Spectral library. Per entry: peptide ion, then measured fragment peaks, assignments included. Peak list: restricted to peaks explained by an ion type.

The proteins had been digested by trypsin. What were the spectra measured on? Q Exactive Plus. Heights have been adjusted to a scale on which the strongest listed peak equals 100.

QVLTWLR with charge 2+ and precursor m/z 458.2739
72.081,14% = imm. V
74.061,15% = imm. T
84.045,10% = imm. Q-NH3
86.097,41% = imm. L/I
101.071,8% = a1
159.092,100% = imm. W
175.119,11% = y1
187.144,3% = LT-CO internal
200.139,16% = a2
210.124,10% = b2-H2O
211.107,3% = b2-NH3
215.139,3% = LT internal
228.134,3% = b2
288.203,9% = y2
449.268,29% = prec-H2O 2+
474.281,17% = y3
575.329,25% = y4
688.413,31% = y5
Assignment confidence: highly likely, 95%

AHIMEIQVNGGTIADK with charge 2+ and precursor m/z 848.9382
129.102,10% = y1-H2O
147.112,10% = y1
181.108,9% = a2
209.103,100% = b2
251.150,3% = HI internal
262.140,11% = y2
304.177,3% = b3-H2O
322.187,64% = b3
333.176,11% = y3
446.257,3% = y4
453.226,10% = b4
554.274,3% = a5
582.267,30% = b5
661.347,10% = y7
667.363,3% = a6
695.355,16% = b6
775.384,18% = y8
813.406,3% = y15 2+
823.418,14% = b7
874.468,15% = y9
922.479,10% = b8
985.493,9% = y10-NH3
1002.521,18% = y10
1115.596,20% = y11
1244.653,16% = y12
1375.681,42% = y13
1488.771,31% = y14
Assignment confidence: almost certain, 99%

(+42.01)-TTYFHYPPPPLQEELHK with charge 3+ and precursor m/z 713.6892
147.112,3% = y1
227.102,6% = b2-H2O
266.161,2% = y2-H2O
284.171,7% = y2
301.130,3% = HY internal
390.163,2% = b3-H2O
397.255,5% = y3
408.175,4% = b3
419.181,2% = b6-H2O 2+
428.183,3% = b6 2+
448.198,5% = YFH internal
467.708,2% = b7-H2O 2+
476.713,24% = b7 2+
497.272,2% = y8 2+
525.238,8% = b8 2+
526.299,2% = y4
545.798,10% = y9 2+
594.325,2% = y10 2+
642.850,5% = y11 2+
643.351,6% = y11 2+ M+1
655.337,7% = y5
692.301,17% = b5
710.366,4% = PLQEEL internal
765.386,2% = y6-H2O
783.399,12% = y6
827.374,2% = a6
837.362,5% = b6-H2O
855.366,100% = b6
896.485,10% = y7
952.419,21% = b7
975.523,5% = y8-H2O
993.535,55% = y8
1090.588,28% = y9
1187.632,5% = y10
1284.697,6% = y11
Assignment confidence: almost certain, 99%

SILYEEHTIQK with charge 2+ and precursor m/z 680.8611
101.071,3% = imm. Q
110.072,3% = imm. H
129.102,10% = y1-H2O
130.086,9% = y1-NH3
136.075,12% = imm. Y
147.113,13% = y1
173.128,100% = a2
201.123,75% = b2
249.160,12% = LY-CO internal
257.160,9% = y2-H2O
258.145,3% = y2-NH3
275.172,7% = y2
277.155,4% = LY internal
314.208,22% = b3
388.254,3% = y3
406.199,2% = LYE internal
489.302,12% = y4
524.259,20% = y8 2+
580.800,36% = y9 2+
608.350,3% = y5-H2O
626.361,9% = y5
737.387,6% = y6-H2O
755.413,12% = y6
884.446,30% = y7
973.462,3% = b8
1047.508,44% = y8
1160.598,33% = y9
1214.613,2% = b10
Assignment confidence: almost certain, 99%

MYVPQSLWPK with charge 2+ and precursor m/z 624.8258
101.071,3% = imm. Q
104.053,10% = imm. M
129.102,15% = y1-H2O
130.086,4% = y1-NH3
136.076,17% = imm. Y
147.112,5% = y1
159.091,10% = imm. W
197.128,4% = VP internal
201.123,4% = SL internal
226.118,11% = PQ internal
226.154,5% = y2-H2O
244.165,18% = y2
267.115,100% = a2
295.110,87% = b2
295.141,5% = PQS-H2O internal
313.148,4% = PQS internal
394.179,10% = b3
426.233,6% = PQSL internal
428.239,28% = y7 2+
430.243,10% = y3
477.771,5% = y8 2+
612.312,17% = PQSLW internal
630.364,4% = y5
758.417,6% = y6
855.468,84% = y7
954.536,12% = y8
Assignment confidence: almost certain, 99%

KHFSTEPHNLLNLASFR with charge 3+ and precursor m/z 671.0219
175.119,17% = y1
235.118,29% = PH internal
249.135,7% = b2-NH3
257.139,15% = HF-CO internal
266.161,30% = b2
285.133,32% = HF internal
349.163,15% = PHN internal
409.219,15% = y3
480.257,35% = y4
482.735,27% = b8 2+
539.757,43% = b9 2+
592.829,20% = y10 2+
593.338,35% = y5
596.298,27% = b10 2+
628.323,97% = y16 3+
632.351,7% = y11-H2O 2+
632.848,15% = y11-NH3 2+
641.356,100% = y11 2+
665.348,27% = prec-NH3 3+
707.385,85% = y6
709.862,6% = b12 2+
712.340,13% = b6-H2O
730.349,37% = b6
791.403,8% = y14-NH3 2+
799.918,40% = y14 2+
820.465,87% = y7
827.401,6% = b7
864.937,24% = y15-NH3 2+
873.452,95% = y15 2+
933.555,55% = y8
941.981,35% = y16 2+
1047.594,99% = y9
1281.701,40% = y11
Assignment confidence: almost certain, 99%